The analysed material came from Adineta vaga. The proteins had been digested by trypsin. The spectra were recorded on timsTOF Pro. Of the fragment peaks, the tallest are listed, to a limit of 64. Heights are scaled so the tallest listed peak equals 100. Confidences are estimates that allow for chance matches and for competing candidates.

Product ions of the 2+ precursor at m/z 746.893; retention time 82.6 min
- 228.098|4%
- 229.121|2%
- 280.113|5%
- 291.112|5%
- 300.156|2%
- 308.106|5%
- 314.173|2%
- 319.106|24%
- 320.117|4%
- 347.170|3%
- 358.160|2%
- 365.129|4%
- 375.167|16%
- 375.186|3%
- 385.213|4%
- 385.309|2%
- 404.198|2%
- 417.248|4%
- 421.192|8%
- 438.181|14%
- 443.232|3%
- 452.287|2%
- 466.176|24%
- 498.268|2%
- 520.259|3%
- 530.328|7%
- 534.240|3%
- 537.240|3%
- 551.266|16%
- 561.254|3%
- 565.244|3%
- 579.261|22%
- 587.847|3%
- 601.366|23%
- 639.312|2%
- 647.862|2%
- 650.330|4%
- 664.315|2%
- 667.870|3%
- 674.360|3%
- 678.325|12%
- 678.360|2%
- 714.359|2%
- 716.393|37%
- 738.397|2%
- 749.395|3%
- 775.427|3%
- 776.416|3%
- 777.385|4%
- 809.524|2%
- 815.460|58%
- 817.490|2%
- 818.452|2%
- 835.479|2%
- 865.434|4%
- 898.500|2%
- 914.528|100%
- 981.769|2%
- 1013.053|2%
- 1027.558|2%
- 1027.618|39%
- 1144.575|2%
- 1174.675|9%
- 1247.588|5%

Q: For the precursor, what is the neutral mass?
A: A neutral mass of 1491.771 Da follows from (m/z − 1.00728) × 2.

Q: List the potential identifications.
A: TGC(+57.02)FIVVDALLER
Reliability: 99%

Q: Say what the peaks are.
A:
417.25  y3
530.33  y4
601.37  y5
716.39  y6
815.46  y7
914.53  y8
1027.62  y9
1174.68  y10
587.85  y10++
667.87  y11++
319.11  b3
466.18  b4
579.26  b5
678.33  b6
777.39  b7
561.25  b5-H2O
291.11  a3
438.18  a4
551.27  a5
650.33  a6
280.11  internal-C(+57.02)F-CO
300.16  internal-DAL
308.11  internal-C(+57.02)F
314.17  internal-VVD
365.13  internal-GC(+57.02)F
421.19  internal-C(+57.02)FI
520.26  internal-C(+57.02)FIV